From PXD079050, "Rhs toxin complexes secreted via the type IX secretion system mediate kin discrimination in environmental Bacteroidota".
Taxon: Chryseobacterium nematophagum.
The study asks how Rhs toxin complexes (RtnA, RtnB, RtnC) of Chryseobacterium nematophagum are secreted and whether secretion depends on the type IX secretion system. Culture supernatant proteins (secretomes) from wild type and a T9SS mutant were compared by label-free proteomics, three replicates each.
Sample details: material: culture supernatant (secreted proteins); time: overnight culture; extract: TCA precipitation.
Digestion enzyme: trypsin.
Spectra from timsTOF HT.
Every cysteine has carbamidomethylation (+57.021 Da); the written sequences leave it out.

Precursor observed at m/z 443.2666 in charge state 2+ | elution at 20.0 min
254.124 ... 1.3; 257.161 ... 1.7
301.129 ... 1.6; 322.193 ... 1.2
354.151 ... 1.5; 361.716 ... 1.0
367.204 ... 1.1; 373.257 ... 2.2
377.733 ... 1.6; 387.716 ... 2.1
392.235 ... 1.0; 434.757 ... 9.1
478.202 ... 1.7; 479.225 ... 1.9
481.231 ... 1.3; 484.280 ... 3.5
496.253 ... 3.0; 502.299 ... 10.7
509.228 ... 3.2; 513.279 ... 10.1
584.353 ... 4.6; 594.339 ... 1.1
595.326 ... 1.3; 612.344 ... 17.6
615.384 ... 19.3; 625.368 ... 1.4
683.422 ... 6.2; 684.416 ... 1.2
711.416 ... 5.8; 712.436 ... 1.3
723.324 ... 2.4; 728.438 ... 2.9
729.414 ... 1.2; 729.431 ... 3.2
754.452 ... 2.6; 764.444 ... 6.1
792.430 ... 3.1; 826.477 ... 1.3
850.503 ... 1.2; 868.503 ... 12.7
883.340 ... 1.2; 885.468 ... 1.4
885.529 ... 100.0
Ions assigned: y3 +VVR 373.257, y4 +E 502.299, y5 +L 615.384, b4 513.279, b5 +V 612.344, b6 +V 711.416, y2-NH3 257.161, y6-NH3 754.452, y6-NH3 2+ 377.733, b2-NH3 254.124, b4-NH3 496.253, b5-H2O 594.339, b5-NH3 595.326, a5 584.353, a6 683.422, p-NH3 2+ 434.757, p 885.529
Interpretation: NRLEVVR (99%)
Modifications: none
Theoretical neutral mass: 884.5192 Da
Mass error: -0.6 ppm
Order not shown by the fragments: N1-R2